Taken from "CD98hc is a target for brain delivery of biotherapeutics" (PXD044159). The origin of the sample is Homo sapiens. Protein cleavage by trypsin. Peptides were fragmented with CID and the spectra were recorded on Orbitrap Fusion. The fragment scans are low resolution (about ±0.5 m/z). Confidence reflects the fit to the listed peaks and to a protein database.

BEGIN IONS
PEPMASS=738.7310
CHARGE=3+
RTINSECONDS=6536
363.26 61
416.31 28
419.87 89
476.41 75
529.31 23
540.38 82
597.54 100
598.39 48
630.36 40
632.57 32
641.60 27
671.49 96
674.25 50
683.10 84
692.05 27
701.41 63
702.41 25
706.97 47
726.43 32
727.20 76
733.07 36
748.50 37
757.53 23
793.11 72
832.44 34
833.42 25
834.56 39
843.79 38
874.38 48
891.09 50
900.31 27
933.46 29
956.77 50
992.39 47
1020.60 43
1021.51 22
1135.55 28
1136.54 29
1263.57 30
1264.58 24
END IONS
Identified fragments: b4++ 363.26 | y4 416.31 | b5++ 419.87 | b6++ 476.41 | y5 529.31 | b7++ 540.38 | y6 630.36 | y12++ 632.57 | b9++ 641.60 | b10++ 692.05 | y7 701.41 | y7 13C 702.41 | precursor-H2O+++ 733.07 | b11++ 757.53 | b12++ 793.11 | y8 832.44 | b13-H2O++ 834.56 | b13++ 843.79 | b14-H2O++ 891.09 | b14++ 900.31 | y9 933.46 | b15++ 956.77 | b16++ 992.39 | y10 or b17++ 1020.60 | y11 1135.55 | y12 1263.57 | y12 13C 1264.58
Likeliest peptide: (+229.16)-ETHQLLQDSTMATLLAGR
Conf.: secure
Calculated mass: 2213.1677 Da; Precursor mass error: +1.6 ppm; Bonds covered: 12 of 17; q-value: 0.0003; Species: Homo sapiens; Precursor neutral mass: 2213.171 Da; Residues the ladder does not order: E1-Q4, D8-S9, G17-R18